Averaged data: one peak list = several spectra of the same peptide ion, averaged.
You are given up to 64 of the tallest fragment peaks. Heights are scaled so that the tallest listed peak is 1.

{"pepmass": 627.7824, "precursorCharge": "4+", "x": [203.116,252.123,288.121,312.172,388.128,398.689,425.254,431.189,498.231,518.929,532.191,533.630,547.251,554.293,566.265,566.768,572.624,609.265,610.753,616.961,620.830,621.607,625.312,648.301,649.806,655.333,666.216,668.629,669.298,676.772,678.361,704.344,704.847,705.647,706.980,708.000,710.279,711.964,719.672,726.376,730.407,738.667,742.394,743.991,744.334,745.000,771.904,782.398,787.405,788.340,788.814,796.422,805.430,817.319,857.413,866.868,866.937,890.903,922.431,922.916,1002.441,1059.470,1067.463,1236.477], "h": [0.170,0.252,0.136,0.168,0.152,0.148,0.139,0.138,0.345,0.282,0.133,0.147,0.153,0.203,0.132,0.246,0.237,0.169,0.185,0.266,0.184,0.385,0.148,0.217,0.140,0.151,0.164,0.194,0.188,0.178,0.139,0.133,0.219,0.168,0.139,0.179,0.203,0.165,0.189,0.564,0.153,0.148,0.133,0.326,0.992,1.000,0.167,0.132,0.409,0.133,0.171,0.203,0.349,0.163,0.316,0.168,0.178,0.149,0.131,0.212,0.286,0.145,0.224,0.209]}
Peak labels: 726.376 = y6, 743.991 = y17^3, 857.413 = y7, 1002.441 = y15^2, 704.847 = y11^2+i, 554.293 = y4, 668.629 = y15^3, 312.172 = y2, 817.319 = b12-H2O^2, 655.333 = y5, 425.254 = y3, 704.344 = y11^2, 566.265 = y9^2, 922.431 = y14^2
Interpretation: FMPEC(cam)LC(cam)YIYHHMATELHR (0.99)
Molecular formula: C111H162N30O29S4
Calculated mass: 2507.1007 Da
Matched intensity: 22%
Backbone bonds with an ion: 11 of 18

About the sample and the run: The sample was obtained from Zea mays. The fragments were produced by CID.